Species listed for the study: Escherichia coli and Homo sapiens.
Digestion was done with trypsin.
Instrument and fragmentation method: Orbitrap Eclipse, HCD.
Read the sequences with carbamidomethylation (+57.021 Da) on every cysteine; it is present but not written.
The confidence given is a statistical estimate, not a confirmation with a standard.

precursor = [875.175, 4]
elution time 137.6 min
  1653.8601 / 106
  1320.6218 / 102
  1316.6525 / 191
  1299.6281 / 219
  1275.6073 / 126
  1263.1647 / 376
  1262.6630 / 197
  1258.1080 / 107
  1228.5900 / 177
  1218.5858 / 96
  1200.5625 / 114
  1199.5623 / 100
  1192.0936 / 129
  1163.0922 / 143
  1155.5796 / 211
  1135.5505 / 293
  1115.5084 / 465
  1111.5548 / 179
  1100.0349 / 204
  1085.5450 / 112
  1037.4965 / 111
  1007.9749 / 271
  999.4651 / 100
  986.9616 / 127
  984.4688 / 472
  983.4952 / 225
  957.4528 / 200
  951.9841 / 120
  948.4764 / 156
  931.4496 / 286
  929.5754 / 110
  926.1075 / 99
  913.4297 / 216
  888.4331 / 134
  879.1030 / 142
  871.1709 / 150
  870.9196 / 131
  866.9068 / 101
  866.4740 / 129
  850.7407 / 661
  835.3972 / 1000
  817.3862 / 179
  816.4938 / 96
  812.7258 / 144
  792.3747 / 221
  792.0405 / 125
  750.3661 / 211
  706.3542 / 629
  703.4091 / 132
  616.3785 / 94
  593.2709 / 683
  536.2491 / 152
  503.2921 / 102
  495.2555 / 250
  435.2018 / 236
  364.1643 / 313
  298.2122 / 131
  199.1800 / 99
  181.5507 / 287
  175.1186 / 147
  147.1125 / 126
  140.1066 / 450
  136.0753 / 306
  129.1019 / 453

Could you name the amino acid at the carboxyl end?
K, lysine.

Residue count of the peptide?
Its length is 31 residues.

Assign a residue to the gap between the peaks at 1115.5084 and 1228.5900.
The difference is 113.0816, which corresponds to leucine or isoleucine (L/I), residue mass 113.0841.

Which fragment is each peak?
| m/z | ion |
|---|---|
| 129.1019 | y1-H2O |
| 136.0753 | imm Y |
| 147.1125 | y1 |
| 364.1643 | y3 |
| 435.2018 | y4 |
| 495.2555 | b12³⁺ |
| 536.2491 | y5 |
| 593.2709 | y6 |
| 706.3542 | y7 |
| 750.3661 | b6 |
| 812.7258 | b21³⁺ |
| 817.3862 | y8-H2O |
| 835.3972 | y8 |
| 850.7407 | b22³⁺ |
| 870.9196 | precursor-NH3⁴⁺ |
| 871.1709 | precursor-NH3⁴⁺ iso1 |
| 888.4331 | b23³⁺ |
| 913.4297 | b7 |
| 931.4496 | b24³⁺ |
| 948.4764 | y9 |
| 957.4528 | y18²⁺ |
| 984.4688 | b8 |
| 999.4651 | y19-NH3²⁺ |
| 1007.9749 | y19²⁺ |
| 1100.0349 | y20²⁺ |
| 1115.5084 | b9 |
| 1135.5505 | y21²⁺ |
| 1192.0936 | y22²⁺ |
| 1218.5858 | b21²⁺ |
| 1228.5900 | b10 |
| 1275.6073 | b22²⁺ |
| 1299.6281 | b11 |
| 1320.6218 | y13 |

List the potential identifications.
KSEIEYYAMLAK(+56.03)TGVHHYSGNNIELGTACGK
How sure: 90%
Other contenders: none found

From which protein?
Large ribosomal subunit protein eL30 (RPL30, P62888, Homo sapiens), residues 57 to 87.

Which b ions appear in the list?
b6, b7, b8, b9, b10, b11, b12, b21, b22, b23 and b24.

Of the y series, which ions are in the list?
y1, y3, y4, y5, y6, y7, y8, y9, y13, y18, y19, y20, y21 and y22.